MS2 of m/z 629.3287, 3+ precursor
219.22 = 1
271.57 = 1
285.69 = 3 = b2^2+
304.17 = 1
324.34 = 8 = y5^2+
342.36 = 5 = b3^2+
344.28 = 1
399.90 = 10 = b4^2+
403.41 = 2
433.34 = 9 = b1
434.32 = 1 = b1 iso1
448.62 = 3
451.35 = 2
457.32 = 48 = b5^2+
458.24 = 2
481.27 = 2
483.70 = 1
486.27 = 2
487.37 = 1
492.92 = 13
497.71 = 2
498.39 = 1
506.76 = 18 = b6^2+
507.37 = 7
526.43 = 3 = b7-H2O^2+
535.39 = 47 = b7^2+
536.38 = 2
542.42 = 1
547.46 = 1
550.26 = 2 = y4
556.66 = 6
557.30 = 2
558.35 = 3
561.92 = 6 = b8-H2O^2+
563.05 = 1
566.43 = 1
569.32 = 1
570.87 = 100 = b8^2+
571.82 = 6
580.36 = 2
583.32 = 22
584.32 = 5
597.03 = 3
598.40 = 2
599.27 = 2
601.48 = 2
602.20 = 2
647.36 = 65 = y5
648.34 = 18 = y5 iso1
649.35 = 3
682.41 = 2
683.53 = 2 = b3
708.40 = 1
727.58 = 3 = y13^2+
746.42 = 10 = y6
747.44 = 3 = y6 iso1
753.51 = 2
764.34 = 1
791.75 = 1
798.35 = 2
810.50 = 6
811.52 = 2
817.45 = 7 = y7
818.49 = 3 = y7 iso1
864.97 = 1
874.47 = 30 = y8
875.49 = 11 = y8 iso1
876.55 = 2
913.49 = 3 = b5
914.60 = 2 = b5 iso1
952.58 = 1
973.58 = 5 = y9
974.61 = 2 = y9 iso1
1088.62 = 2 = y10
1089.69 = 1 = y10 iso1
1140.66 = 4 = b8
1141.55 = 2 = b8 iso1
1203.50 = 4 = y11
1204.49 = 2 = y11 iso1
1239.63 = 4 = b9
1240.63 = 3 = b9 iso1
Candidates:
#1 [iTRAQ8plex]-QHLDDVGAVPM[Oxidation]VER, probability 0.99
Monoisotopic mass: 1884.9671 Da; Error: -1.5 ppm; Intensity explained: 77%; Bonds covered: 10 of 13; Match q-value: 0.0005

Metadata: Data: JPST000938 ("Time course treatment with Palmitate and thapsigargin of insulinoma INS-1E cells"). The sample was obtained from Rattus rattus. Conditions of this sample: material: INS-1E insulinoma cells; strain: INS-1E. Peptides were produced with trypsin as the protease. Fragment spectra were generated by CID and measured on LTQ Orbitrap Velos. Expect fragment mass errors of up to 0.5 m/z.